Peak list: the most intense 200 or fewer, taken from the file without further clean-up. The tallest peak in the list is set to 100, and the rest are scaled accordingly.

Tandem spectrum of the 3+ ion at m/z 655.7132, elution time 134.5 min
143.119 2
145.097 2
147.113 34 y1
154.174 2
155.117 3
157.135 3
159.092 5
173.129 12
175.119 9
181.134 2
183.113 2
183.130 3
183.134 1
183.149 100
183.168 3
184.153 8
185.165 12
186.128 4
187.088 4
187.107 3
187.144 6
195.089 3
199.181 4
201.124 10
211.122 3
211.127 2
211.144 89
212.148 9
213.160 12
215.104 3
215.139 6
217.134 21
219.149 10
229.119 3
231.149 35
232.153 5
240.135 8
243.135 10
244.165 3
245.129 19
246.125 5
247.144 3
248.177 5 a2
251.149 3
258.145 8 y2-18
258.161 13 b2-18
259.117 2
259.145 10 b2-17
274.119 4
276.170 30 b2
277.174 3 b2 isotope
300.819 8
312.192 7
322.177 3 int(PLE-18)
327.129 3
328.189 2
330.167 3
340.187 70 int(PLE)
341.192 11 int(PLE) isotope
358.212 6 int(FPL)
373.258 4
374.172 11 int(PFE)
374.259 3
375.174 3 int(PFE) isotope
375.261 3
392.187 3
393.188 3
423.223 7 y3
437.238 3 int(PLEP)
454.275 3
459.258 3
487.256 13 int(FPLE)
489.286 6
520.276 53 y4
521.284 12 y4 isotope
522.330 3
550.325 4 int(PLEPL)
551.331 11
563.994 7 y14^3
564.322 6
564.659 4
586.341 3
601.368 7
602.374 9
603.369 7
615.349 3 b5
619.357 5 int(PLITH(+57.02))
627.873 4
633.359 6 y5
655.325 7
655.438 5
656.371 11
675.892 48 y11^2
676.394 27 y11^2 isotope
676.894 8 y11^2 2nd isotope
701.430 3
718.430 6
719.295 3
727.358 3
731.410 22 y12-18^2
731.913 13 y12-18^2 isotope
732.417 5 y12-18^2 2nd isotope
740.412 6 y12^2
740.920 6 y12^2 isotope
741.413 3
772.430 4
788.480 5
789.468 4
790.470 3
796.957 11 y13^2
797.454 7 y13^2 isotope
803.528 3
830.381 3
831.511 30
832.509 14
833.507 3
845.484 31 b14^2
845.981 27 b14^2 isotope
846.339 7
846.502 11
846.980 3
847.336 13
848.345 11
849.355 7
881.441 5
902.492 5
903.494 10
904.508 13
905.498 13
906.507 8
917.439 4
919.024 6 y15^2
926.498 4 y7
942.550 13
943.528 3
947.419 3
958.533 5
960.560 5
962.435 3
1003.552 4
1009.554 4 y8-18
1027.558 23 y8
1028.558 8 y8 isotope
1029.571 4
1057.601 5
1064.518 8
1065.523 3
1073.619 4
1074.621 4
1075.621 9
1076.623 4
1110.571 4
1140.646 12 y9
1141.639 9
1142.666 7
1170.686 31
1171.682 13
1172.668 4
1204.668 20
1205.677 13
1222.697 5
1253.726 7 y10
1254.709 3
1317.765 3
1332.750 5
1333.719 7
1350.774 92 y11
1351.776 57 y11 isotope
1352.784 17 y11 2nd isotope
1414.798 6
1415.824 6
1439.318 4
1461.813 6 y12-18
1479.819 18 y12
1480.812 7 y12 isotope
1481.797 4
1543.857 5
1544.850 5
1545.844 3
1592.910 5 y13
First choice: KFPLEPLITH(+57.02)VLPFEK
P(correct): 0.75
Neutral mass: 1964.118 Da

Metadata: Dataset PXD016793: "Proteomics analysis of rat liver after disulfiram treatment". This one is from Rattus norvegicus. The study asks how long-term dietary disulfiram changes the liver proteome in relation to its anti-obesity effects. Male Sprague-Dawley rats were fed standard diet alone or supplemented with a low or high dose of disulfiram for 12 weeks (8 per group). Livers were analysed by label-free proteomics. Sample conditions: strain: Sprague-Dawley; material: liver; treatment: none (standard diet alone); dose: 0 mg/kg body weight; medium: standard diet; time: 12 weeks. The proteins were cleaved with trypsin. Data were collected with HCD fragmentation on Q Exactive.